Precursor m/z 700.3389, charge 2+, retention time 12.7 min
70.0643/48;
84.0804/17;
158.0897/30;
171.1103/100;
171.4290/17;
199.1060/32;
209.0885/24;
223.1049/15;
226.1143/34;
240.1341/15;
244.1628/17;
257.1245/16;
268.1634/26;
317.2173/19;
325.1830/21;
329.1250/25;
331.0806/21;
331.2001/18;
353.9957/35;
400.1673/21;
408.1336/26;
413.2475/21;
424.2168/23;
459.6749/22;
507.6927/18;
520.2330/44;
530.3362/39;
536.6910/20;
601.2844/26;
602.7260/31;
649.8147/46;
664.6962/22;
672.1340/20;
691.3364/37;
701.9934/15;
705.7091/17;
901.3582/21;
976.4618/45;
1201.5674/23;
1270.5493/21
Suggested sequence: TPPQPC[Carbamidomethyl]PAATMTK (prob. 0.90)
Modified residues: carbamidomethylation on C6
Intensity explained: 43%
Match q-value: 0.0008
Observed mass: 1398.663 Da
Order not fixed by the main ion series: P3-Q4, P5-K13
Annotated peaks:
m/z 70.0643: Imm-P
m/z 84.0804: Imm-K-17
m/z 171.1103: a2
m/z 199.1060: b2
m/z 240.1341: internal PAA
m/z 268.1634: a3
m/z 329.1250: internal C[Carbamidomethyl]PA
m/z 424.2168: b4
m/z 601.2844: y11(2+)
m/z 649.8147: y12(2+)
m/z 691.3364: prec-18(2+)
m/z 976.4618: y9
m/z 1201.5674: y11

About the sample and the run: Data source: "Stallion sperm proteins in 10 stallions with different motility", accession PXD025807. The sample derives from Equus caballus. Proteolysis: trypsin. Which fragmentation method? CID.